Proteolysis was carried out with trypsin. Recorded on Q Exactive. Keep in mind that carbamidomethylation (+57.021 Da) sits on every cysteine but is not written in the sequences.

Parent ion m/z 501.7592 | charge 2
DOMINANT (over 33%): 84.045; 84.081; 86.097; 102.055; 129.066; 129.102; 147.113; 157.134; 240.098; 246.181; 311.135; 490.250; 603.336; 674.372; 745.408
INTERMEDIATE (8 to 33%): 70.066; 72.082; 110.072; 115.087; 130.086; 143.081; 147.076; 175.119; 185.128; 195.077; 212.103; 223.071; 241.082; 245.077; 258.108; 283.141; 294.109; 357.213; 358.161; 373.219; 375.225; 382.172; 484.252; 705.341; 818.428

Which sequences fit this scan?
1) EQAALDEVK 0.99

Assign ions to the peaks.
147.113 y1
246.181 y2
375.225 y3
490.250 y4
603.336 y5
674.372 y6
745.408 y7
258.108 b2
129.102 y1-H2O
130.086 y1-NH3
357.213 y3-H2O
240.098 b2-H2O
241.082 b2-NH3
311.135 b3-H2O
382.172 b4-H2O
102.055 a1
115.087 AA-CO internal
143.081 AA internal
157.134 AL-CO internal
185.128 AL internal
245.077 DE internal
358.161 LDE internal
72.082 V immonium
84.045 E-H2O immonium
84.081 K-NH3 immonium
86.097 L/I immonium

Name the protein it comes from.
Dipeptidyl-peptidase (MXAN_2498, Q1D9F6), residues 531 to 539.